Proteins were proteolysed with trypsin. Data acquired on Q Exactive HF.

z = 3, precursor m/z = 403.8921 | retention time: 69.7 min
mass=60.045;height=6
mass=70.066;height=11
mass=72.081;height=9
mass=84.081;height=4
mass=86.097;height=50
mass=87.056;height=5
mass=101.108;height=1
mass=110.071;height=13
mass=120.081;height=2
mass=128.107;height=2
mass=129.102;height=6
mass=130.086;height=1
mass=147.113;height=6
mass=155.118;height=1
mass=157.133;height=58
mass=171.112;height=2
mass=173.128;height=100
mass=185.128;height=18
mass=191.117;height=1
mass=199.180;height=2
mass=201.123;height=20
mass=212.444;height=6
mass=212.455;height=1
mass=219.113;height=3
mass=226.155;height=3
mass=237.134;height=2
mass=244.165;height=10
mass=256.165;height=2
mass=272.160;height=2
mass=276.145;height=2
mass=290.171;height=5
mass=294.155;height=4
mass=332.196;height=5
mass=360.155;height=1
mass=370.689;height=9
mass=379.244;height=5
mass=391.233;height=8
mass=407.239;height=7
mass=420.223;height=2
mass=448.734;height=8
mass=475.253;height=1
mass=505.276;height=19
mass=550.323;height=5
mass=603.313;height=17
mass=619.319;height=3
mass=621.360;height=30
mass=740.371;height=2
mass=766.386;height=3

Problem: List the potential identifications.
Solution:
1. SLLGVHPDFPK | 99%

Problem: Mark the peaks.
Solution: 173.128 a2, 86.097 immonium L/I, 201.123 b2, 505.276 y9²⁺, 603.313 y5, 110.071 immonium H, 70.066 immonium P, 244.165 y2, 72.081 immonium V, 370.689 y6²⁺, 448.734 y8²⁺, 391.233 y3, 407.239 internal LGVH, 129.102 y1-H2O, 60.045 a1, 147.113 y1, 84.081 immonium K-NH3, 294.155 internal GVH, 226.155 y2-H2O, 171.112 internal LG, 120.081 immonium F, 740.371 y6, 237.134 internal VH, 420.223 y7²⁺, 130.086 y1-NH3, 101.108 immonium K, 360.155 internal PDF

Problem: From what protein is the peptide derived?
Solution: adenine phosphoribosyltransferase (CNAG_01390, J9VKH6), residues 9 to 19.

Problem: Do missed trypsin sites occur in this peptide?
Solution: No missed sites.